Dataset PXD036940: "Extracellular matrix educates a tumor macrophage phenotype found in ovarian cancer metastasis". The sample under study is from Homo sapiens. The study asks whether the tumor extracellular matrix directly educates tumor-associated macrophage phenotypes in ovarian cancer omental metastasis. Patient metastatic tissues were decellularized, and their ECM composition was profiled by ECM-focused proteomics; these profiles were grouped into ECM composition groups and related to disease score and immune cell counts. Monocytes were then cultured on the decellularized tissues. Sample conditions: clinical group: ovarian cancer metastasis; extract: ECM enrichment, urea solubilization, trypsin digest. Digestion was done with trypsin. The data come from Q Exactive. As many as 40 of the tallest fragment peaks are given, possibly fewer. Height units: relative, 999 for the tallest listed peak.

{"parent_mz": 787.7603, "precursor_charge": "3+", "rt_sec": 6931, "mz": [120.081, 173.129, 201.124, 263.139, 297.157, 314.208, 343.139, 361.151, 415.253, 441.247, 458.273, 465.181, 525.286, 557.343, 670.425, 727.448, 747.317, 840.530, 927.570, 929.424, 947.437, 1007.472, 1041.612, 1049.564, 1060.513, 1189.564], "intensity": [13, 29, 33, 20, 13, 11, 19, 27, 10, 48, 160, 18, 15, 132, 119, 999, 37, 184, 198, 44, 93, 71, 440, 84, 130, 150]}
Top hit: TVLTTDNSDLFINSIGIVPSVR (99%)
Calculated monoisotopic mass: 2360.2587 Da; Matched intensity: 90%; Protein: Prenylcysteine oxidase 1 (PCYOX1, Q9UHG3); Protein positions: 369-390; Neutral mass: 2360.259 Da; Cleavage: one end was not made by the enzyme; Stretches of unproven order: T1-V2, T5-D9, F11-I12, P19-R22
Annotation: immonium F at 120.08, a2 at 173.13, b2 at 201.12, b3 at 314.21, b4 at 415.25, y4-NH3 at 441.25, y4 at 458.27, y5 at 557.34, y6 at 670.43, y7 at 727.45, y8 at 840.53, y9 at 927.57, b9-H2O at 929.42, b9 at 947.44, y10 at 1041.61, b10 at 1060.51, b11-H2O at 1189.56